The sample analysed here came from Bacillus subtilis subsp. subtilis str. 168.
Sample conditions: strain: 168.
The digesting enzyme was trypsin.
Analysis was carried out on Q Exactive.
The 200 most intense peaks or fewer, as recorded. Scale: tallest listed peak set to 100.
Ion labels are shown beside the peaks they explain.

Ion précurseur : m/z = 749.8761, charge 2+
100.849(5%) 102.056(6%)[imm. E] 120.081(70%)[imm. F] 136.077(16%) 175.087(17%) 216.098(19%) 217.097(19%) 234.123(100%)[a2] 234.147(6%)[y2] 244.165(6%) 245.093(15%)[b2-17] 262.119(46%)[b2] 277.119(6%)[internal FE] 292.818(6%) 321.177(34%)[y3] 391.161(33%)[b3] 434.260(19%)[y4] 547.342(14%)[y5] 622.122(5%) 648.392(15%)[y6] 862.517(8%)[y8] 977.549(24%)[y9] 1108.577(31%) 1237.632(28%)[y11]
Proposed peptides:
* NFEMDTLTLLSSK, 0.99
Mods: none; Formula: C65H107N15O23S; Theoretical neutral mass: 1497.7385 Da; Mass error: -0.6 ppm; Explained intensity: 77%; Bonds covered: 9 of 12; Protein match: Aspartate-semialdehyde dehydrogenase (asd, Q04797); Protein positions: 28-40; Protein's organism: Bacillus subtilis; Residues whose order the peaks leave open: N1-F2, T6-L7, S12-K13